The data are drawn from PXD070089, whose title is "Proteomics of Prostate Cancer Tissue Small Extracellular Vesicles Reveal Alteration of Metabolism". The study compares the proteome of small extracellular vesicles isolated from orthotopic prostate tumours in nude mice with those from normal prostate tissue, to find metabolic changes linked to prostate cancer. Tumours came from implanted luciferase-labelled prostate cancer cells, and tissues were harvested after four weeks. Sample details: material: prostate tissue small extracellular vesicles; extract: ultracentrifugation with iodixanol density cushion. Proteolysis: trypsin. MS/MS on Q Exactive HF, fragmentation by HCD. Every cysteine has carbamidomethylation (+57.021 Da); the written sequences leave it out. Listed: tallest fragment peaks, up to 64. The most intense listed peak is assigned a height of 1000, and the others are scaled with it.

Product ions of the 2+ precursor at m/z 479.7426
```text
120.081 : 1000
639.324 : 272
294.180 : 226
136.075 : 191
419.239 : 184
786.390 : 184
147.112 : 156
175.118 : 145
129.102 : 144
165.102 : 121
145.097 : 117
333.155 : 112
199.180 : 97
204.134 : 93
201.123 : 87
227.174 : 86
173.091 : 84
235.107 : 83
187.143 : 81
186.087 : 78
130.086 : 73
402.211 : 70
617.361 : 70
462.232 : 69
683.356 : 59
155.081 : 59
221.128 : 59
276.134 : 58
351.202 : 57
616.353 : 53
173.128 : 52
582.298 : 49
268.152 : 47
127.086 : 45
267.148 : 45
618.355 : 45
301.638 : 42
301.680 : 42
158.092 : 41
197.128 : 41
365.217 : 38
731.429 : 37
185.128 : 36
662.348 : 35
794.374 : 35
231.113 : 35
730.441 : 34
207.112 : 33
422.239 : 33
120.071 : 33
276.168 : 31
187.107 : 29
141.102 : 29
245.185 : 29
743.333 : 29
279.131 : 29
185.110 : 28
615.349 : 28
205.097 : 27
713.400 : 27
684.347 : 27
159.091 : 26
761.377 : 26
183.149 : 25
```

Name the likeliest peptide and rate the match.
ATFGYPFR
Estimated confidence: confident

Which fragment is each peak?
[(120.081, "imm. F"), (639.324, "y(5)"), (136.075, "imm. Y"), (419.239, "y(3)"), (786.390, "y(6)"), (175.118, "y(1)"), (145.097, "a(2)"), (173.091, "b(2)"), (402.211, "y(3)-NH3"), (155.081, "b(2)-H2O"), (582.298, "y(4)"), (158.092, "y(1)-NH3"), (205.097, "internal FG")]

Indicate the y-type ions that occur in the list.
y1, y3, y4, y5 and y6.

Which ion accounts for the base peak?
m/z 120.081 represents imm. F, namely the immonium ion of phenylalanine.

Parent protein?
Synaptophysin-like protein 1 (Sypl1, O09117), residues 77 to 84.

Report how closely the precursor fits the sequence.
The theoretical m/z is 479.7427, which gives an error of -0.2 ppm.